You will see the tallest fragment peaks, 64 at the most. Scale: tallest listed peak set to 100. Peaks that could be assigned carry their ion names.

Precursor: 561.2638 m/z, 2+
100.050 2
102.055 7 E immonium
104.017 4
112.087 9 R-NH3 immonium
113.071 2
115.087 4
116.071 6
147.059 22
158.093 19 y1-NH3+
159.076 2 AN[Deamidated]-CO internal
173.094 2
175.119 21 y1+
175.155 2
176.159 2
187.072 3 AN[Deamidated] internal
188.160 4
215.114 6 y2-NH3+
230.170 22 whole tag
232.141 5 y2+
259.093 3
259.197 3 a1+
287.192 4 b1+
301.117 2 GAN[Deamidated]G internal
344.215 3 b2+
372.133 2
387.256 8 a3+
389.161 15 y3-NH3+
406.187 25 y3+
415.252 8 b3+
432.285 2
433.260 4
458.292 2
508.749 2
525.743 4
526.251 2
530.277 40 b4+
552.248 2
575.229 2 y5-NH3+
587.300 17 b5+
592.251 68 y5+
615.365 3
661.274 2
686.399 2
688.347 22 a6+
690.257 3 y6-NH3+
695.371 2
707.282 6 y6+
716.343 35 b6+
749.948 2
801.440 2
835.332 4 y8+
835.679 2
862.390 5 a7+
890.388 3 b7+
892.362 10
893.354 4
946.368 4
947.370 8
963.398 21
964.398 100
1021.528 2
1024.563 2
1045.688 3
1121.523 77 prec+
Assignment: [TMT6plex]-GGAN[Deamidated]GEC[Propionamide]GR
Est. probability: 99%
Other candidates: n/a
Modified residues: a TMT 6/10/11-plex tag on the N-terminus, deamidation on N4 and propionamide on C7; Molecular formula: C40[13C]4H73N14[15N]O17S; Calculated mass: 1120.5134 Da; Precursor mass error: -0.3 ppm; Share of listed intensity explained: 65%; Source protein: Potassium/sodium hyperpolarization-activated cyclic nucleotide-gated channel 2 (Hcn2, O88703); Protein positions: 76-84; Taxon: Mus musculus; Residues the ladder does not order: none

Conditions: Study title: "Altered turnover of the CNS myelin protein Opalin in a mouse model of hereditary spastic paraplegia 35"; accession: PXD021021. Organism of origin: Mus musculus. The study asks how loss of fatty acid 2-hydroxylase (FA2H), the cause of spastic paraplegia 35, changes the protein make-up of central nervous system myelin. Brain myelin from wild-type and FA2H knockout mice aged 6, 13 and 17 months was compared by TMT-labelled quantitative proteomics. Sample conditions: material: brain myelin; mixed conditions: wild type and FA2H knockout at 6, 13 and 17 months. Proteolytic enzyme: trypsin. Instrument used: LTQ Orbitrap Velos. Charge deconvolution was applied to those fragments whose charge was readable.